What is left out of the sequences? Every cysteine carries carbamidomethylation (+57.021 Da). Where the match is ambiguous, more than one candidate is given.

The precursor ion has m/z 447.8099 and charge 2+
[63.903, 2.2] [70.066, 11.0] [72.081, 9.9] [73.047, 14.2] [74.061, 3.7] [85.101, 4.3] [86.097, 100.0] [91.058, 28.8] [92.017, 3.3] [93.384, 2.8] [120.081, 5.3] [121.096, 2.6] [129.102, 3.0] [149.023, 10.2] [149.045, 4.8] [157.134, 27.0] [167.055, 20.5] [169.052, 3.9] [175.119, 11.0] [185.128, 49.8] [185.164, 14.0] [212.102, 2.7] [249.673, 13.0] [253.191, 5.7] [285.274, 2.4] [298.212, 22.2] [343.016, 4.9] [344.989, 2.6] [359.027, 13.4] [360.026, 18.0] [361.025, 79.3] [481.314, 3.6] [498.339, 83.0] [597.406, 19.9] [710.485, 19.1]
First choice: LALVPILR - probable, 95%
Modifications: none
Calculated monoisotopic mass: 893.6062 Da
Precursor mass error: -1.1 ppm
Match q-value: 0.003
Precursor neutral mass: 893.605 Da
Residues whose order the peaks leave open: L1-A2, P5-L7
Annotation:
- imm L/I, 86.097
- y4+, 498.339
- b2+, 185.128
- a2+, 157.134
- b3+, 298.212
- y5+, 597.406
- y6+, 710.485
- y4++, 249.673
- imm P, 70.066
- y1+, 175.119
- imm V, 72.081
- y4-NH3+, 481.314

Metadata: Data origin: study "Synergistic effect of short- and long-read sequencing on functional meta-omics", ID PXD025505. Recorded for this sample: organism: human gut metagenome; material: feces; clinical group: healthy; extract: protein fraction from sequential DNA/RNA/protein extraction, in-gel tryptic digest. The enzyme used for digestion was trypsin. Spectra from Q Exactive HF.